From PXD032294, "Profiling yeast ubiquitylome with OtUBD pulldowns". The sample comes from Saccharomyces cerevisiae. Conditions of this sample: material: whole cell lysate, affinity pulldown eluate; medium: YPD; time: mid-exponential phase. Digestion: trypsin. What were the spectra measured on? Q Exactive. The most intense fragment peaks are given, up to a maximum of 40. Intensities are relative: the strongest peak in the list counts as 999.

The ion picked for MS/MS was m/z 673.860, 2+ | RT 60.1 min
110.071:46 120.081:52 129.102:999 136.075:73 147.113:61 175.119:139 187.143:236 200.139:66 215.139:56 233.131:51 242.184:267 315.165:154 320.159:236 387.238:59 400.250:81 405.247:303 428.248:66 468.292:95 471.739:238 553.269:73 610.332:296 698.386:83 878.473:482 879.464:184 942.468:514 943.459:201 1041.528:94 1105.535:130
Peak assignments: 175.119 y1 +R; 468.292 y4 +PVP; 698.386 y6 +TE; 942.468 y8 +PM[Oxidation]; 471.739 y8(2+); 1105.535 y9 +Y; 553.269 y9(2+); 242.184 b2 +LK; 405.247 b3 +Y; 878.473 y8-CH4SO; 1041.528 y9-CH4SO; 387.238 b3-H2O; 136.075 immonium Y
Candidates:
1. LKYPM[Oxidation]TEPVPR	confident
Calculated mass: 1345.7064 Da | Backbone bonds with an ion: 5 of 10 | From protein: Sphingoid long chain base kinase 4 (LCB4, Q12246) | Neutral mass: 1345.705 Da | Residues whose order the peaks leave open: L1-K2, P4-M5, T6-E7, P8-P10